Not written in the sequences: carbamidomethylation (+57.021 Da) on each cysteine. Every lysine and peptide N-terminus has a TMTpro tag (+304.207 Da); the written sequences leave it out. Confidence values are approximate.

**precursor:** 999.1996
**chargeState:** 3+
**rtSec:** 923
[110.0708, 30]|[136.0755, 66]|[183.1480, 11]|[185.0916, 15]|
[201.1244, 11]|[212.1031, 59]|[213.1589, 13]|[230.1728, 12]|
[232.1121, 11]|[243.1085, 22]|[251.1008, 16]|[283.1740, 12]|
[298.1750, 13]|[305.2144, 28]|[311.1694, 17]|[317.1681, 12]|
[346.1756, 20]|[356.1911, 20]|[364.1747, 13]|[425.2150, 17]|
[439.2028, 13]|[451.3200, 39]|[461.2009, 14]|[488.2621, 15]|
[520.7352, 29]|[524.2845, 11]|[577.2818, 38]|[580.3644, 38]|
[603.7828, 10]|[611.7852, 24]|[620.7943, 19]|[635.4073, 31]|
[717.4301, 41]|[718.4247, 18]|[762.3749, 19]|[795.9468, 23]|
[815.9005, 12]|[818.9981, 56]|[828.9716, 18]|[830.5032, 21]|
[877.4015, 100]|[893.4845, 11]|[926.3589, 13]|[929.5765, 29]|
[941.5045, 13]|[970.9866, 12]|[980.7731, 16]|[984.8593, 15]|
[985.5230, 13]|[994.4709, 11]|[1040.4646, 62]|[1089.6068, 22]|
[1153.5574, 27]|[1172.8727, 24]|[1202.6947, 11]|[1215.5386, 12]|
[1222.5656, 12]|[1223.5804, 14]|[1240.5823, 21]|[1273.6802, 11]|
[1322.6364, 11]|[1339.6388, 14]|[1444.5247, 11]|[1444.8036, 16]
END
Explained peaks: 451.32 y1 +K | 580.36 y2 +E | 717.43 y3 +H | 830.50 y4 +L | 929.58 y5 +V | 1089.61 y6 +C | 1202.69 y7 +L | 1444.80 y9 +NQ | 828.97 y11^2+ +VL | 762.37 b4 | 877.40 b5 +D | 1040.46 b6 +Y | 1153.56 b7 +L | 1240.58 b8 +S | 1339.64 b9 +V | 1222.57 b8-18 | 201.12 internal LS | 213.16 internal VL | 243.11 internal NQ | 356.19 internal LNQ | 110.07 immonium H | 136.08 immonium Y | 305.21 intact tag
Ranked matches:
1. PCAEDYLSVVLNQLCVLHEK: 0.99
Theoretical neutral mass: 2994.5804 Da
Error: -1.1 ppm
Matched intensity: 48%
Bond coverage: 14 of 19
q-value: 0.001
Precursor neutral mass: 2994.577 Da
Termini: one end was not made by the enzyme
Residues the ladder does not order: P1-E4, V10-L11, N12-Q13

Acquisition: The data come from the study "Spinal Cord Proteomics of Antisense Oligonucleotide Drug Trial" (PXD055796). The sample was prepared from Homo sapiens. Digestion was done with trypsin. Run on Orbitrap Astral, fragmented with HCD.